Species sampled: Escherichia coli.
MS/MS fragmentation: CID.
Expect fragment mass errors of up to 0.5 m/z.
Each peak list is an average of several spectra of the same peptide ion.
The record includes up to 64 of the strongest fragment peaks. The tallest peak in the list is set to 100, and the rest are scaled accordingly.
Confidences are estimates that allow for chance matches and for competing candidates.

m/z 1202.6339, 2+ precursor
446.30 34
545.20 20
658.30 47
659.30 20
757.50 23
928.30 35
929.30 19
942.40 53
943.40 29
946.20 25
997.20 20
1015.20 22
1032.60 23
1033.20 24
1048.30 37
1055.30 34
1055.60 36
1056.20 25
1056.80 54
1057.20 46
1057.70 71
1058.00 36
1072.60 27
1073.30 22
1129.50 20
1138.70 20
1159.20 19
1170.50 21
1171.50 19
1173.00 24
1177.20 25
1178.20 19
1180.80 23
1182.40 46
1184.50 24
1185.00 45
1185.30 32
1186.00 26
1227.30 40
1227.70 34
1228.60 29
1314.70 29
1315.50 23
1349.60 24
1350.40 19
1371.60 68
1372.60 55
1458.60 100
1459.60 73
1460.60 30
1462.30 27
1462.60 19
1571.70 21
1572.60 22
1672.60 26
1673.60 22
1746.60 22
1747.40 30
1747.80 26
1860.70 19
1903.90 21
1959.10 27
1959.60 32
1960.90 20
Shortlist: {"AGYPITETLSGSGDLGQVLVDAIK": "confident, 99%"}
Modified residues: none; Molecular formula: C106H174N26O37; Monoisotopic mass: 2403.2533 Da; Explained intensity: 56%; Cleavages seen: 15 of 23; Species: Escherichia coli
Peak identities:
446.30: y4
545.20: y5
658.30: y6
757.50: y7
942.40: y9
1055.60: y10
1170.50: y11
1227.30: y12
1314.70: y13
1371.60: y14
1458.60: y15
1571.70: y16
1672.60: y17
1056.80: y21^2
1138.70: y22^2
946.20: b9
1033.20: b10
1349.60: b14
1462.60: b15
1746.60: b18
1959.10: b20
928.30: b9-H2O
1015.20: b10-H2O
1072.60: b11-H2O
659.30: y6 isotope
929.30: b9-H2O isotope
943.40: y9 isotope
1171.50: y11 isotope
1315.50: y13 isotope
1350.40: b14 isotope
1372.60: y14 isotope
1459.60: y15 isotope
1572.60: y16 isotope
1673.60: y17 isotope